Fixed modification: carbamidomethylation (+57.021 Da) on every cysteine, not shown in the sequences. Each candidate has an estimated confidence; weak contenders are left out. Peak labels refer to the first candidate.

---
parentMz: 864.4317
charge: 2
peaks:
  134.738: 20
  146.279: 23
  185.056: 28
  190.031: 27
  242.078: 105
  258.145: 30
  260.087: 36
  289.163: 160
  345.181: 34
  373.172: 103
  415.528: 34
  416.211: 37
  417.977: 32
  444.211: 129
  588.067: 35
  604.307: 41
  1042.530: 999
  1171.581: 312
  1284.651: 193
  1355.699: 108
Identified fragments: 185.056 (b2-18); 242.078 (b3-18); 258.145 (internal SGL); 260.087 (b3); 289.163 (y2); 345.181 (a4); 373.172 (b4); 444.211 (b5); 604.307 (y5); 1042.530 (y10); 1171.581 (y11); 1284.651 (y12); 1355.699 (y13)
Peptide matches:
1. DSGLAIEPNGAVTVDNR 90%
Modifications: none | Error: +0.1 ppm | Explained intensity: 92% | Backbone bonds with an ion: 7 of 16 | Protein's organism: Trichoplusia ni | Observed mass: 1726.849 Da

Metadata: Species listed for the study: Spodoptera frugiperda and Trichoplusia ni. The sample: strain: High Five; material: cells; extract: tryptic peptides, high pH reversed-phase prefractionated; method: MaxQuant Andromeda peak list, HCD FTMS. Digestion enzyme: trypsin. Fragment peaks have been charge-reduced to 1+ wherever their charge could be determined.